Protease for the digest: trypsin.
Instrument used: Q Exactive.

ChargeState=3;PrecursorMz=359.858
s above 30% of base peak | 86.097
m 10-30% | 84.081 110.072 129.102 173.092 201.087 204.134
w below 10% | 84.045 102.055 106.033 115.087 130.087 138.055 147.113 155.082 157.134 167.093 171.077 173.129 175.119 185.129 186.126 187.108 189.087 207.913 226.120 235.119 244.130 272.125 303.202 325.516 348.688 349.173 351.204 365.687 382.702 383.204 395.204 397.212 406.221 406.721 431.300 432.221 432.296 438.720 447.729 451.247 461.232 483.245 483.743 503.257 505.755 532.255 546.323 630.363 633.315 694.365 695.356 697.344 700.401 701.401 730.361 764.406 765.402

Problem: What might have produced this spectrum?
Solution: IAEAM[Oxidation]DKVGK
Certainty: very strong

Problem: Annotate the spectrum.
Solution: 84.05 Imm-E-H2O, 84.08 Imm-K-NH3, 86.10 Imm-L/I, 102.06 Imm-E, 129.10 y1-H2O, 130.09 y1-NH3, 147.11 y1, 157.13 a2, 185.13 b2, 186.13 y2-H2O, 187.11 y2-NH3, 204.13 y2, 272.13 internal-AEA, 303.20 y3, 382.70 y7 2+, 431.30 y4, 546.32 y5, 700.40 y7-CH4SO

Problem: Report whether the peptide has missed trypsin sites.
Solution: The enzyme failed to cut after K7, giving a count of 1.

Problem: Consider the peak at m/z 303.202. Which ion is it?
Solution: Peak at m/z 303.202, assigned y3: the last 3 residues (VGK), charge 1+.

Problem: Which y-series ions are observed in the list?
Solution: y1, y2, y3, y4, y5 and y7.

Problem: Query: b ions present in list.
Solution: b2.